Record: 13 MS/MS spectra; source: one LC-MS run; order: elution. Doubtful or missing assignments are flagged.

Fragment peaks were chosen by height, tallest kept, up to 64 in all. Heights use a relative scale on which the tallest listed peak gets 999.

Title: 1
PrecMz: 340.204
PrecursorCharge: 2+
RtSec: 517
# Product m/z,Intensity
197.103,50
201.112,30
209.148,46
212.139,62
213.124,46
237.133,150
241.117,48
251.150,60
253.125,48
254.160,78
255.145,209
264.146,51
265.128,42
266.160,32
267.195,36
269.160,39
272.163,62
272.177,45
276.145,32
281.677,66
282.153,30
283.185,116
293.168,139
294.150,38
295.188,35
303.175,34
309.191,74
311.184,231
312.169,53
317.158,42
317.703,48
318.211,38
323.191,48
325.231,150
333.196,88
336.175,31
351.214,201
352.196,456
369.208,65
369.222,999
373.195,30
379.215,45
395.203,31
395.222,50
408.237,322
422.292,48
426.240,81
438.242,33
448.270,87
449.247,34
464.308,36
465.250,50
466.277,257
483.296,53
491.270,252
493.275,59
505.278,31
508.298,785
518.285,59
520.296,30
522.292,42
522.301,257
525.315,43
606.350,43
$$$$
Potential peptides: unassigned

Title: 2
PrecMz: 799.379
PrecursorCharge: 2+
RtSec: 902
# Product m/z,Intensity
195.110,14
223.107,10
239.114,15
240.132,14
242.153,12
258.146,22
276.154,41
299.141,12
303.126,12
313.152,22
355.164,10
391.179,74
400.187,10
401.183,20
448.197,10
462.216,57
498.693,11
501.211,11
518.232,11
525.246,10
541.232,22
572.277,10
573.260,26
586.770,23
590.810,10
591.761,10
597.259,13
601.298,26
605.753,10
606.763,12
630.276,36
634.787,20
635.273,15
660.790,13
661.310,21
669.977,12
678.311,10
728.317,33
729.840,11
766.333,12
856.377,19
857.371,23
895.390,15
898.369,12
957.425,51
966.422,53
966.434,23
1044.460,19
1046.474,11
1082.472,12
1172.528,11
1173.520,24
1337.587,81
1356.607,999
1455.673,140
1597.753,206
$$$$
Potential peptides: not identified

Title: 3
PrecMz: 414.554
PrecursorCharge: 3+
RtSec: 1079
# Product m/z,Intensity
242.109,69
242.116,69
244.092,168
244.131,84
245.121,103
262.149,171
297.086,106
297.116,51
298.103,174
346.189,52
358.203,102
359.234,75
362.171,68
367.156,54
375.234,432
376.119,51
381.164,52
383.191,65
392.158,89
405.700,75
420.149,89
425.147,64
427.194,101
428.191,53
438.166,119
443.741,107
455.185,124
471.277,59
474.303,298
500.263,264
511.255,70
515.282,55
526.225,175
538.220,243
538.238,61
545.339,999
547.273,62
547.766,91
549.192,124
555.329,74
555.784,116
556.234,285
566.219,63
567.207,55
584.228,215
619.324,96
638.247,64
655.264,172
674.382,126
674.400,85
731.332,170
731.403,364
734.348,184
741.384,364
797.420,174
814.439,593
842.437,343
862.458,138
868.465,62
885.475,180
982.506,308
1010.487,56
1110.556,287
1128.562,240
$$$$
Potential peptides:
* DETHTLIKER [0.25]
* none of these [0.75]
Fragment matches:
| m/z | ion |
|---|---|
| 545.339 | y4 |
| 584.228 | b5 |
| 405.700 | b7²⁺ |
| 566.219 | b5-H2O |
| 556.234 | a5 |

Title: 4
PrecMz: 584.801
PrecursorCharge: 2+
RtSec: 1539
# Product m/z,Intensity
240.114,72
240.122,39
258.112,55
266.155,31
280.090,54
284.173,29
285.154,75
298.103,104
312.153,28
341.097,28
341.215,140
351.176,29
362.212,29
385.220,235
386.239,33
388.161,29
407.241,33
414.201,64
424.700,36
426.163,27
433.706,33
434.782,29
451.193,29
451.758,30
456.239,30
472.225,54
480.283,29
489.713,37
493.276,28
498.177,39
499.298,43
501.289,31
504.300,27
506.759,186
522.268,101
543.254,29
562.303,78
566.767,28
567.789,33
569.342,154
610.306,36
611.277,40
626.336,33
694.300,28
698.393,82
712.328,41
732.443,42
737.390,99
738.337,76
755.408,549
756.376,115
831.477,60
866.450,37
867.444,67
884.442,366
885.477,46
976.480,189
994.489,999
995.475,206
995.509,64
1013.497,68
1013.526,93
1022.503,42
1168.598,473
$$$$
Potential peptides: unknown

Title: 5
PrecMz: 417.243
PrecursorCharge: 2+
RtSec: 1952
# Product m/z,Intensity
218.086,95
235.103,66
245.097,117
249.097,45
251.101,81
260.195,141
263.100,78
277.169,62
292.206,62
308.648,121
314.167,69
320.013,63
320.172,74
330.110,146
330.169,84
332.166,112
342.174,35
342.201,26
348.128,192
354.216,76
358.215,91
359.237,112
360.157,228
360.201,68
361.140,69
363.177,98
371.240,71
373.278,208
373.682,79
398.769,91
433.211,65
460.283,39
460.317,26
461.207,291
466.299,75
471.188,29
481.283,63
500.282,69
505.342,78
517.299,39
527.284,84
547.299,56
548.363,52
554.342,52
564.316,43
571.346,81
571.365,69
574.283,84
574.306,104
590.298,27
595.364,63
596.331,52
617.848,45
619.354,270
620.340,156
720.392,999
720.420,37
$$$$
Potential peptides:
* ITDMLLK [0.50]
* none of these [0.50]
Fragment matches:
| m/z | ion |
|---|---|
| 260.195 | y2 |
| 373.278 | y3 |
| 619.354 | y5 |
| 720.392 | y6 |
| 330.169 | b3 |
| 461.207 | b4 |
| 574.283 | b5 |
| 433.211 | a4 |
| 358.215 | int MLL |
| 360.157 | int DML |

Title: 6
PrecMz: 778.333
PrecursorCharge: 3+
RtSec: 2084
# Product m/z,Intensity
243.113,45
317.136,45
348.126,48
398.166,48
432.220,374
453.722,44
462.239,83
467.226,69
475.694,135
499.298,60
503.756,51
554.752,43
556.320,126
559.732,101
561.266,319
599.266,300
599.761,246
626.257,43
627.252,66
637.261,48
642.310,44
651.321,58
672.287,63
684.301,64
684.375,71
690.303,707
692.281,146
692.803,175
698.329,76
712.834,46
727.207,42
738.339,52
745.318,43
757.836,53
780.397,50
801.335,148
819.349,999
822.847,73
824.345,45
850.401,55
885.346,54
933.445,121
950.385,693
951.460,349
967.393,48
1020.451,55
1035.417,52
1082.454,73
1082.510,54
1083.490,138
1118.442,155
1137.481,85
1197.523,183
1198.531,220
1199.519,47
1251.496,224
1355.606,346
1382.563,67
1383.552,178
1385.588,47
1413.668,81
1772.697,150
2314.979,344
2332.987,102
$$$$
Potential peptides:
* IGEVHDGAATMDWMEQEQER at M+1 [0.90]
Formula: C96H146N28O36S2
Fragment matches:
| m/z | ion |
|---|---|
| 432.220 | y3 |
| 561.266 | y4 |
| 967.393 | y16²⁺ |
| 651.321 | b6 |
| 850.401 | b9 |
| 951.460 | b10 |
| 1082.510 | b11 |
| 1197.523 | b12 |
| 599.266 | b12²⁺ |
| 757.836 | b14²⁺ |
| 672.287 | y5-NH3 |
| 801.335 | y6-NH3 |
| 1118.442 | y8-NH3 |
| 559.732 | y8-NH3²⁺ |
| 933.445 | b10-H2O |
| 467.226 | b10-H2O²⁺ |
| 348.126 | int TMD |
| 1198.531 | b12 M+1 |

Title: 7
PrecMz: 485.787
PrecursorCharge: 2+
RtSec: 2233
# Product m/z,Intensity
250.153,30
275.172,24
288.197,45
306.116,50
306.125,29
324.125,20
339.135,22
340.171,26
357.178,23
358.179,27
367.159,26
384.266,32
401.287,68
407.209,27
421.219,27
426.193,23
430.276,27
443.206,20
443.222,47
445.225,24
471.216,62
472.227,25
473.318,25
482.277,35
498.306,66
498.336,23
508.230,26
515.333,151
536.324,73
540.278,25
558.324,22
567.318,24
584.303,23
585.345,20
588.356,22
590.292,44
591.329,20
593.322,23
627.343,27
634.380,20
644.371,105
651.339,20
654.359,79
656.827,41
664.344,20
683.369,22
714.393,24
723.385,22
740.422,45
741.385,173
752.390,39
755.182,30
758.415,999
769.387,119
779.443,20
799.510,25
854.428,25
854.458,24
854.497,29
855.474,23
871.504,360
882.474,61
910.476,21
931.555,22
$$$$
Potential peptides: no reliable match

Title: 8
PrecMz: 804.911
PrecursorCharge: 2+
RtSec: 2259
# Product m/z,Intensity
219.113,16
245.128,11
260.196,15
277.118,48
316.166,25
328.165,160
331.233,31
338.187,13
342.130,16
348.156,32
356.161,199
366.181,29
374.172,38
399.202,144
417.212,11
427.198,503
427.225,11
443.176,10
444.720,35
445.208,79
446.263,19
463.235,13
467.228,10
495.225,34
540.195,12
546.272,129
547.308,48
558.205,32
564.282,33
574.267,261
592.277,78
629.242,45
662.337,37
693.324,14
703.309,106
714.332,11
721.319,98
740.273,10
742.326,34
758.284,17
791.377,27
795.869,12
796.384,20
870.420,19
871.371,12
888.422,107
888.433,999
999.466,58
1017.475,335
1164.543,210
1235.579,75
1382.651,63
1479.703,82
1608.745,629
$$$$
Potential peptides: no peptide assigned
Part of the spectrum fits: EPFAFEPEDTDAIK (2+), giving y2 260.196, y3 331.233, b3 374.172, b4 445.208, y4 446.263, y5 547.308, b5 592.277, y6 662.337, b6 721.319, y7 791.377, y8 888.433, y9 1017.475, y10 1164.543, y11 1235.579, y12 1382.651, y13 1479.703

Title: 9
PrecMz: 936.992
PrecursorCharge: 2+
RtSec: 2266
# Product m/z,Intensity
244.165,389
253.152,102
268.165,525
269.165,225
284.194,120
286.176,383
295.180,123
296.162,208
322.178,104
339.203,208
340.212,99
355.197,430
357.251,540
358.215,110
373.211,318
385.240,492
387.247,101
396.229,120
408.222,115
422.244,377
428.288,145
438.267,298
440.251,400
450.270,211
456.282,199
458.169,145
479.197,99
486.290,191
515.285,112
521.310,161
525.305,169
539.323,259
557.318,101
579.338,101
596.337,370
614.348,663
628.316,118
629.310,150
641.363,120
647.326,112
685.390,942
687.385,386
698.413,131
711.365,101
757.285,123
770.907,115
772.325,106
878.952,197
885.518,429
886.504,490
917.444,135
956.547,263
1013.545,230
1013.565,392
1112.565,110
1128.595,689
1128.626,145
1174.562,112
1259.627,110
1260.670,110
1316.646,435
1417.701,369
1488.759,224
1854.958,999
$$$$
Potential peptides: no reliable match

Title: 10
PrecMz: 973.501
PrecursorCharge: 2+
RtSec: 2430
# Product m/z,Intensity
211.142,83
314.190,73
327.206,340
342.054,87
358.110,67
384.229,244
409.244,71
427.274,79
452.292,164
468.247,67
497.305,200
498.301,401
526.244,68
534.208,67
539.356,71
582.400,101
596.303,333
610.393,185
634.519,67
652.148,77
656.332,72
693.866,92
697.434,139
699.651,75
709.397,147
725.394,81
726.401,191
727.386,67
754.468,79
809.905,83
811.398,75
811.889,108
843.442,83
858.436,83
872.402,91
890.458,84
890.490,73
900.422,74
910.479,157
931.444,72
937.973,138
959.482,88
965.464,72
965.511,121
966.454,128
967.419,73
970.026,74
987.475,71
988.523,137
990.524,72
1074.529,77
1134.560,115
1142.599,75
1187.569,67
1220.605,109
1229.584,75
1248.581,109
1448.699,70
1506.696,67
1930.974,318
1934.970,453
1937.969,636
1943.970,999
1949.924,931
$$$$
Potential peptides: no reliable match
Part of the spectrum fits: AIAALGLSDENPTGYDPLK (2+), giving b4 327.206, b6 497.305, b7 610.393, y8 890.458, y11 1248.581, y13 1448.699

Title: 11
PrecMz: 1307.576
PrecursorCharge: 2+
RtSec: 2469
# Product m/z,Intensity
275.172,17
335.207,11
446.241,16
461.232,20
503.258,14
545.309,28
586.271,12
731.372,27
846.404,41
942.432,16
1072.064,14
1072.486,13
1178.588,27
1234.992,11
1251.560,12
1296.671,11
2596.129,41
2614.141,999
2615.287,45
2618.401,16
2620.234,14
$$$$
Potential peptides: no reliable match
Part of the spectrum fits: IGFQVADNGFSQYDEGFNYADAGK (2+), giving y3 275.172, b4 446.241, y5 461.232, b5 545.309, b7 731.372, y9 942.432

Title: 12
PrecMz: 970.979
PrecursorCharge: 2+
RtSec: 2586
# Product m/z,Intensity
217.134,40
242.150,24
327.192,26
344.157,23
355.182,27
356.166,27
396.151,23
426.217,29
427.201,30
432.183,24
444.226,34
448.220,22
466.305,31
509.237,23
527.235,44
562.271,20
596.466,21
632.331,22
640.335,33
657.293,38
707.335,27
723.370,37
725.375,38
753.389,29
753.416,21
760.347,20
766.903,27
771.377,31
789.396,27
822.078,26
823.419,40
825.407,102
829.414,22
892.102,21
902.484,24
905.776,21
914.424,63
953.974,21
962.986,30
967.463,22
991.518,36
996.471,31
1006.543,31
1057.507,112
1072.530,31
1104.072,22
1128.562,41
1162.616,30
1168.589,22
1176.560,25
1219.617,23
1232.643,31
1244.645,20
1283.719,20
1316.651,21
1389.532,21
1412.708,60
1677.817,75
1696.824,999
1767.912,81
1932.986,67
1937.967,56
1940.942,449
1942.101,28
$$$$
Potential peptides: no peptide assigned

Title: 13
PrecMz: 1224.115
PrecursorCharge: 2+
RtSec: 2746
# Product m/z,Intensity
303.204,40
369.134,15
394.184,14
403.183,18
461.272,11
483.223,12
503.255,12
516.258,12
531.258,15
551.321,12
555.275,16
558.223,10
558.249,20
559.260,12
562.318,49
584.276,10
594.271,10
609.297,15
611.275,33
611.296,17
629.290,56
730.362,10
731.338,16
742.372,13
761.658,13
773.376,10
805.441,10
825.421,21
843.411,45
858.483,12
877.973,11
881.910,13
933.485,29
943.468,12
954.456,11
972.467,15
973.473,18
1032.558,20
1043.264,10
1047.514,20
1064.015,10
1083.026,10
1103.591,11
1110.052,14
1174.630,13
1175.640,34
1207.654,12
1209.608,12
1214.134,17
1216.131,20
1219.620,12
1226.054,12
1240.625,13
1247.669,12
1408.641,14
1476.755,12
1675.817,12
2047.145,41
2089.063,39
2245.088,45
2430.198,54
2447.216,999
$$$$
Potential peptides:
* TEQQAATLEQTAAAVEELTSAVGK at M+1 [0.90]
Formula: C102H172N28O41
Fragment matches:
| m/z | ion |
|---|---|
| 303.204 | y3 |
| 461.272 | y5 |
| 562.318 | y6 |
| 933.485 | y9 |
| 1032.558 | y10 |
| 1103.591 | y11 |
| 1174.630 | y12 |
| 558.249 | b5 |
| 629.290 | b6 |
| 843.411 | b8 |
| 972.467 | b9 |
| 611.275 | b6-H2O |
| 825.421 | b8-H2O |
| 954.456 | b9-H2O |
| 973.473 | b9 M+1 |
| 1175.640 | y12 M+1 |

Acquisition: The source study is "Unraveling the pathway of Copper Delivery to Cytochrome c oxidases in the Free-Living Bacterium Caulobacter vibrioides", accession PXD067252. Species: Caulobacter vibrioides NA1000. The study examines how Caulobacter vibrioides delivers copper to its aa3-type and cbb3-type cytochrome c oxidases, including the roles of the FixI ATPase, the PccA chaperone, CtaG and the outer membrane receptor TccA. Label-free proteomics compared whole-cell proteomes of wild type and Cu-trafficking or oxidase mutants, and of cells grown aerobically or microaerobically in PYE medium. Sample details: strain: NA1000; material: whole cells. Digestion: trypsin. Instrument for these spectra: timsTOF Pro.